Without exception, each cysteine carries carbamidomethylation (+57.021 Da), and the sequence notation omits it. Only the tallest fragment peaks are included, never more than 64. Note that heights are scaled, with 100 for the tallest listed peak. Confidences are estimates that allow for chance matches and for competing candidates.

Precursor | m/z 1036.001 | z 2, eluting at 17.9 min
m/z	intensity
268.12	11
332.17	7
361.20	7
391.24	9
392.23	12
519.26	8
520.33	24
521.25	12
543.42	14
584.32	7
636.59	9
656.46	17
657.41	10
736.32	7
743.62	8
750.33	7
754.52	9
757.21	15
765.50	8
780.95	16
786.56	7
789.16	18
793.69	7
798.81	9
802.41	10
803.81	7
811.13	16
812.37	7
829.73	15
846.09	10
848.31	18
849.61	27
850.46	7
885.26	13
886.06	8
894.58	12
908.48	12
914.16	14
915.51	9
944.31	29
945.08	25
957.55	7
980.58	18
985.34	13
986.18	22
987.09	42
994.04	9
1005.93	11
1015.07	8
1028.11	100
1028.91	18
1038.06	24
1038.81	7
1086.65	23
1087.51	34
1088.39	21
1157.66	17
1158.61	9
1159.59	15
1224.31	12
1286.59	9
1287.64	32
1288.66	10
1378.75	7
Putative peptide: IATEKLEEATHNVDESER
Reliability: almost certain, 99%
Mods: none; Chemical formula: C85H139N25O35; Calculated mass: 2069.9865 Da; Share of listed intensity explained: 18%; Bonds covered: 8 of 17; Protein: Tropomyosin isoforms a/b/d/f (lev-11, Q22866); Protein positions: 108-125; Neutral mass: 2069.987 Da
Annotation: {"944.31": "y16 2+", "520.33": "y4", "1086.65": "b10 or y9", "848.31": "y7", "656.46": "b6", "1157.66": "y10", "543.42": "b5", "391.24": "y3", "1286.59": "y11", "1158.61": "y10 13C", "957.55": "a9"}

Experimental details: The sample derives from Caenorhabditis elegans. The enzyme used for digestion was trypsin. Acquisition details: instrument Orbitrap Fusion Lumos, fragmentation HCD. Fragments were measured at unit resolution, so match them within 0.5 m/z.